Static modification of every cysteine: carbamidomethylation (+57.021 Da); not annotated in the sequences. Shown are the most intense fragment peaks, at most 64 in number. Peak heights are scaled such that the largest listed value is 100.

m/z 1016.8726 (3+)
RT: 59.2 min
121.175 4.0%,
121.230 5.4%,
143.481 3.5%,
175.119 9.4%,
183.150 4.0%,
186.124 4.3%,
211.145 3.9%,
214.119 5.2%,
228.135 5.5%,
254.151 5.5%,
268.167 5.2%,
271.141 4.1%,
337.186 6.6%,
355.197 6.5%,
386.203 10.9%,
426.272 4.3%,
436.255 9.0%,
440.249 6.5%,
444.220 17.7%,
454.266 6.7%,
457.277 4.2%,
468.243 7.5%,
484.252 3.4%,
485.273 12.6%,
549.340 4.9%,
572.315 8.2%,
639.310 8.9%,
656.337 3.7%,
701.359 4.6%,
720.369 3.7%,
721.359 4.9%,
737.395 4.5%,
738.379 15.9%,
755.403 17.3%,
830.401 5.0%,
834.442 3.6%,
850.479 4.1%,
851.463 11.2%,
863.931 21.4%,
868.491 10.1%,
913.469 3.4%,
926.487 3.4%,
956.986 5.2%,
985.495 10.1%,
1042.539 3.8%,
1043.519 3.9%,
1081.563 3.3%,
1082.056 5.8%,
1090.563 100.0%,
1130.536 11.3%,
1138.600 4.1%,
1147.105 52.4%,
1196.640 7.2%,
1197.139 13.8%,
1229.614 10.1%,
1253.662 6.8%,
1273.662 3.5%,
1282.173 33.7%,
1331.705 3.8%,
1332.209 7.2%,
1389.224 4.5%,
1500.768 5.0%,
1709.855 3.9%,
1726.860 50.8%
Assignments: no assignments
Possible sequences: no reliable match
Precursor neutral mass: 3047.596 Da

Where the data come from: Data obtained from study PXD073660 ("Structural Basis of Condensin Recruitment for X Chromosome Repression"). Taxon: Caenorhabditis elegans. Sample details: treatment: BS3 cross-linking; dose: 0.5 mM BS3; extract: in-gel trypsin digest of cross-linked bands. Proteins were proteolysed with trypsin. MS/MS acquired on Orbitrap Ascend.